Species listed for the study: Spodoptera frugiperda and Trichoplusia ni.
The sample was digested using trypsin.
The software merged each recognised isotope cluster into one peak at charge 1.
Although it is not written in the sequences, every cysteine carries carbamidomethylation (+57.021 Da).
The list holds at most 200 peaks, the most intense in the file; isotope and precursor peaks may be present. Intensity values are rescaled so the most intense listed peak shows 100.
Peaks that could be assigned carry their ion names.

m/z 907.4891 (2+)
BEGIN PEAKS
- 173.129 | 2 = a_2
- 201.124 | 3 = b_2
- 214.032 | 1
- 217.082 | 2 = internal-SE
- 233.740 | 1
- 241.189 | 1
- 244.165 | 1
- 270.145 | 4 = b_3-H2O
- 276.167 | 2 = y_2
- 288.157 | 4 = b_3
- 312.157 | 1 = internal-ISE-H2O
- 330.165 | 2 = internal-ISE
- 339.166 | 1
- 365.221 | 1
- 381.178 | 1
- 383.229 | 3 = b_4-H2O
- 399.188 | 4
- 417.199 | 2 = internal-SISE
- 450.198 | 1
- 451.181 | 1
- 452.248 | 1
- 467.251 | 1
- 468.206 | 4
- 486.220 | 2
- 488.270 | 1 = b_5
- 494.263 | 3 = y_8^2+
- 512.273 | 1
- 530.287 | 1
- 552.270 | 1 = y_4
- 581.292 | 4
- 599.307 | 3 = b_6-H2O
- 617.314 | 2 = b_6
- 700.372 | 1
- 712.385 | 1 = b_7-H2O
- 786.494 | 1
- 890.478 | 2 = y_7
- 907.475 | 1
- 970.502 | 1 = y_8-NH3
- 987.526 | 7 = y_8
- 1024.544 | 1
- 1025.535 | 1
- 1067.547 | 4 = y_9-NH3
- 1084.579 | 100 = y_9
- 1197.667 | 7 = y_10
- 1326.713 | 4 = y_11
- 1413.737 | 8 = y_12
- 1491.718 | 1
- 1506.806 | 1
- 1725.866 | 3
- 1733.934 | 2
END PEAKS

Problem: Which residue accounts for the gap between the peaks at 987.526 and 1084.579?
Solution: A residue mass of 97.053, that of proline (P), matches the observed gap of 97.053.

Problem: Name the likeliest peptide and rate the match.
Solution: {"SLSISEIPPPQIFETR": "99%"}

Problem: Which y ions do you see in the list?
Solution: y2, y4, y7, y8, y9, y10, y11 and y12.